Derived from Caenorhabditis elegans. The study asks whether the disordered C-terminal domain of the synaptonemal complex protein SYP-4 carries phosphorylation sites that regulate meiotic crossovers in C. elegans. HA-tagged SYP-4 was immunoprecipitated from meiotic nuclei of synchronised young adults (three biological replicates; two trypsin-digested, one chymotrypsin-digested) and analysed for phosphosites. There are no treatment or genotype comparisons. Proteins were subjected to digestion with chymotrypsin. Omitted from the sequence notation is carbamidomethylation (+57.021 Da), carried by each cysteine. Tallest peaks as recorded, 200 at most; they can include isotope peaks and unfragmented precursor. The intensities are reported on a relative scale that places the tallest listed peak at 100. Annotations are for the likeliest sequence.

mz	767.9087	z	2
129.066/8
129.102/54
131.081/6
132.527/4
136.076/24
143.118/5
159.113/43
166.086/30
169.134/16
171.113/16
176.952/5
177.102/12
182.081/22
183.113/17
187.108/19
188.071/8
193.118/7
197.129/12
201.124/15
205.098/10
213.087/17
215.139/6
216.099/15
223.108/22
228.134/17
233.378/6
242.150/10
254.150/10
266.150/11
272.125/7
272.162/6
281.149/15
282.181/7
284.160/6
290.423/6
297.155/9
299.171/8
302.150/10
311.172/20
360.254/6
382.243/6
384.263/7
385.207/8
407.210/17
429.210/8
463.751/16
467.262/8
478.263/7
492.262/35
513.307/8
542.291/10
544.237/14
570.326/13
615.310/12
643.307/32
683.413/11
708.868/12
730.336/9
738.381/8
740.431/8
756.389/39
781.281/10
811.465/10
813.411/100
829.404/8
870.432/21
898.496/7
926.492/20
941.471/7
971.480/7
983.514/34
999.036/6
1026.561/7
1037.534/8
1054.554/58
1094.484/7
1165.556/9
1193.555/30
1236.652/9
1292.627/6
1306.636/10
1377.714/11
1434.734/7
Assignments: 182.081 (y1); 281.149 (y2); 429.210 (b4); 544.237 (b5); 643.307 (b6); 756.389 (b7); 813.411 (b8); 407.210 (b8 2+); 926.492 (b9); 463.751 (b9 2+); 983.514 (b10); 492.262 (b10 2+); 1054.554 (b11); 738.381 (b7-H2O); 1037.534 (b11-NH3); 1236.652 (b13-H2O); 216.099 (a2); 615.310 (a6); 898.496 (a9); 1026.561 (a11); 228.134 (internal GIG); 242.150 (internal IGA); 254.150 (internal AIS-H2O); 272.125 (internal GDV); 272.162 (internal AIS); 299.171 (internal GIGA); 385.207 (internal GDVI); 136.076 (Y immonium)
Interpretation: NEKGDVIGIGAISVY
Chance of being right: 0.99
Mods: none; Chemical formula: C68H111N17O23; Monoisotopic mass: 1533.8039 Da; Precursor mass error: -0.7 ppm; Matched intensity: 46%; Bond coverage: 10 of 14; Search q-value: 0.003; Observed mass: 1533.803 Da; Order not shown by the fragments: N1-G4, I12-S13